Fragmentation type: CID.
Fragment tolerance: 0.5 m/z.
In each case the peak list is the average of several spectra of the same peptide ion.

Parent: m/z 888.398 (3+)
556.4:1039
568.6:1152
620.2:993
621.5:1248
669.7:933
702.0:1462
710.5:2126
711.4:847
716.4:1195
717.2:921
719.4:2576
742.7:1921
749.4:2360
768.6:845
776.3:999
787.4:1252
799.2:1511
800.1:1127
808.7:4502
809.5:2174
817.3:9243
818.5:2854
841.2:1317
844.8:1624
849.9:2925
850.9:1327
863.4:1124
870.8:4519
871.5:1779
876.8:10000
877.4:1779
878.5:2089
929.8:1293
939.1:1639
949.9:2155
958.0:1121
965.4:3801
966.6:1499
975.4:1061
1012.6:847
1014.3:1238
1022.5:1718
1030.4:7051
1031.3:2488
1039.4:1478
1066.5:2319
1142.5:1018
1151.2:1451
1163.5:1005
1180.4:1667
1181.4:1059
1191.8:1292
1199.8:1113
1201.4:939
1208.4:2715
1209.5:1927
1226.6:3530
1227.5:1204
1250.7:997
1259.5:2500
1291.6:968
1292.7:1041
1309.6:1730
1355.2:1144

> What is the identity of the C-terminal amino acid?
The residue is lysine (K).

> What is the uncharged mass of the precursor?
The expression (m/z − 1.00728) × 3 evaluates to 2662.172 Da.

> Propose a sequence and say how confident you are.
KDTIEEANEPVQENTSEEQEDTK, probability 99%

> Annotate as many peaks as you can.
y5 = 620.2 | b6 = 716.4 | y12^2 = 719.4 | y6 = 749.4 | b7 = 787.4 | y14^2 = 817.3 | b15^2 = 849.9 | y7 = 878.5 | y16^2 = 939.1 | b17^2 = 958.0 | y8 = 965.4 | y8 iso1 = 966.6 | b18^2 = 1022.5 | b9 = 1030.4 | b9 iso1 = 1031.3 | y9 = 1066.5 | b20^2 or y20-H2O^2 = 1151.2 | y10-NH3 = 1163.5 | y10 = 1180.4 | y10 iso1 = 1181.4 | b11 = 1226.6 | b11 iso1 = 1227.5 | y11 = 1309.6

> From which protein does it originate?
Nuclear cap-binding protein subunit 1 (cbc1, O14253), residues 732 to 754.

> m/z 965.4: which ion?
The identity of the m/z 965.4 peak is y8: the last 8 residues (SEEQEDTK), charge 1+.